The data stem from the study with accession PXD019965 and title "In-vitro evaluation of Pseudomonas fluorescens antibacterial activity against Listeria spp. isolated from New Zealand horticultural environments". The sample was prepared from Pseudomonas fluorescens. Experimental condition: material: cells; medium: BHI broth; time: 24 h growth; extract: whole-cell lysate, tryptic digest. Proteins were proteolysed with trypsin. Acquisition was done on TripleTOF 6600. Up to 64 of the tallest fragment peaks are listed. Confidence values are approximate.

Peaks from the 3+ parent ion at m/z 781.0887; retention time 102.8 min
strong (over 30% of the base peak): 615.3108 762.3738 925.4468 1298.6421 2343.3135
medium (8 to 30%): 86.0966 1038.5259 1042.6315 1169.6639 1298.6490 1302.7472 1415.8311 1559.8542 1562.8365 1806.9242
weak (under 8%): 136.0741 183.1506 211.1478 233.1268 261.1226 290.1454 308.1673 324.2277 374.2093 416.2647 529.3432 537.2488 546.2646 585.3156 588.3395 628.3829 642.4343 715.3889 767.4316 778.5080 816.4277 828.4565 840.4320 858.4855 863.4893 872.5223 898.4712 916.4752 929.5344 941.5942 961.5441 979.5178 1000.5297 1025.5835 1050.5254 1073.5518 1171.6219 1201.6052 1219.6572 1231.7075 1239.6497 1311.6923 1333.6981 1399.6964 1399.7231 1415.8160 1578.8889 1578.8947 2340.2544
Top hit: VKNIPILYTPYIYFPIDDR selected as M+1
Reliability: 90%
Other contenders: none found
Mods: none; Molecular formula: C114H170N24O29; Calculated monoisotopic mass: 2339.2566 Da; Share of listed intensity explained: 64%; Precursor neutral mass: 2340.244 Da (M+1 peak)
Marked peaks: 86.0966 = Imm-L/I, 136.0741 = Imm-Y, 211.1478 = b2-17, 233.1268 = int PY-28, 261.1226 = int PY, 290.1454 = y2, 324.2277 = int IPI, 374.2093 = int PYI, 588.3395 = int PILYT, 615.3108 = y5, 762.3738 = y6, 778.5080 = b7, 863.4893 = b14^2+, 925.4468 = y7, 941.5942 = b8, 1038.5259 = y8, 1042.6315 = b9, 1201.6052 = y9, 1298.6421 = y10, 1302.7472 = b11, 1399.6964 = y11, 1415.8311 = b12, 1578.8947 = b13, 2340.2544 = prec